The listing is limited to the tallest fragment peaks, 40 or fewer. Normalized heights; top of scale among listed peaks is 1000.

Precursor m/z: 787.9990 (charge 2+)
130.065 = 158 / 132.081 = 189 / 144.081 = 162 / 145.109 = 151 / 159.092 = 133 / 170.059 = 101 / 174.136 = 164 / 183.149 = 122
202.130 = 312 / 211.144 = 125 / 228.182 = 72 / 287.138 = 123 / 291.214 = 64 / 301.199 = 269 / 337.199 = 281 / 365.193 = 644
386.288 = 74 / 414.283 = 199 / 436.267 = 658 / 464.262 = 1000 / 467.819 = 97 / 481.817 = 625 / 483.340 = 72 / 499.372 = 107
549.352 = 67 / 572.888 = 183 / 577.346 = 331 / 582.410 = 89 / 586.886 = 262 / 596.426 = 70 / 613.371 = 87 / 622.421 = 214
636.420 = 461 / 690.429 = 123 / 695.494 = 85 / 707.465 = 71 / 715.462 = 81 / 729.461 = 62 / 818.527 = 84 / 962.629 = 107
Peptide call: [+144.1021]-GYVIIK[+144.1021]PLVWV
Probability: 0.99
Mods: an iTRAQ 4-plex tag on the N-terminus and an iTRAQ 4-plex tag on K6; Calculated monoisotopic mass: 1573.9840 Da; Precursor error: -0.3 ppm; Backbone bonds with an ion: 9 of 10; Residues whose order the peaks leave open: P7-L8
Fragment assignments: {"464.262": "b3", "436.267": "a3", "365.193": "b2", "481.817": "b6(2+)", "636.420": "b9(2+)", "577.346": "b4", "202.130": "b1", "337.199": "a2", "586.886": "b8(2+)", "174.136": "a1", "145.109": "tag ion", "159.092": "imm(W)", "211.144": "PL internal", "690.429": "b5", "183.149": "PL-CO internal", "962.629": "b6", "499.372": "IIK[+144.1021] internal", "582.410": "K[+144.1021]PLV internal", "613.371": "y5", "386.288": "IK[+144.1021] internal", "483.340": "IK[+144.1021]P internal", "596.426": "IIK[+144.1021]P internal", "549.352": "a4", "729.461": "b10(2+)"}

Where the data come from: The specimen is from Homo sapiens. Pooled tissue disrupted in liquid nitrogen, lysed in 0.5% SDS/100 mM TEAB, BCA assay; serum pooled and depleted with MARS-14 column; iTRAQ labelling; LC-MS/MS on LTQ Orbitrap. Sample details: material: brain vessel tissue; groups in itraq mix: control and three intracranial aneurysm subgroups (pooled). Digestion of the proteins employed trypsin. Note that the data were acquired on LTQ Orbitrap with HCD fragmentation.